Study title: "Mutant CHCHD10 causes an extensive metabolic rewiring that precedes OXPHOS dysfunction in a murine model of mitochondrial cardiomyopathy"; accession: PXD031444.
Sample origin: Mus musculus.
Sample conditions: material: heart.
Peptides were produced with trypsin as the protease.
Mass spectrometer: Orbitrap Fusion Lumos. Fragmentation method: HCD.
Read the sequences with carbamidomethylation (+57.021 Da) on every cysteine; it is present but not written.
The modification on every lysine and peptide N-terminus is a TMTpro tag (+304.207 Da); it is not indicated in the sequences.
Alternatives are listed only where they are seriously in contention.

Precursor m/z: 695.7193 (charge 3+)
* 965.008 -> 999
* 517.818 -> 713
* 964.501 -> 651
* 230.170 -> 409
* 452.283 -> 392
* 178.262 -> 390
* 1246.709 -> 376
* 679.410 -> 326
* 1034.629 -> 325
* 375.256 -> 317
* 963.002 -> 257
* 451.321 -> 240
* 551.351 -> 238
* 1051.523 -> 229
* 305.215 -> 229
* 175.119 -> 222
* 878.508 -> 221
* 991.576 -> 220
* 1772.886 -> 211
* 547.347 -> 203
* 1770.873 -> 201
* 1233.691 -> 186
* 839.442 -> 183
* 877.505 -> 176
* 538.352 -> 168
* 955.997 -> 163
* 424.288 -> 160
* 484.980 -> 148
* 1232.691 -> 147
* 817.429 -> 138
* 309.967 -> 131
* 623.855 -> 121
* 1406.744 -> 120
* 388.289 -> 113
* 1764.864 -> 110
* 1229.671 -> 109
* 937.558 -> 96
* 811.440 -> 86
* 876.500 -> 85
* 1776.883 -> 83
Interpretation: FVQCPDGELQKR - confident, 99%
Formula: C79[13C]14H151N21[15N]4O26S | Precursor error: +1.3 ppm | Explained intensity: 39% | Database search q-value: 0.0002 | Species: Mus musculus | Residues whose order the peaks leave open: P5-D6, G7-K11
Peak assignments: y1 at 175.119 | y6 at 1034.629 | y6 2+ at 517.818 | y8 at 1246.709 | y8 2+ at 623.855 | y9 at 1406.744 | y11 2+ at 817.429 | b1 at 452.283 | b2 at 551.351 | b3 at 679.410 | b4 at 839.442 | b6 at 1051.523 | y8-NH3 at 1229.671 | a1 at 424.288 | tag ion at 305.215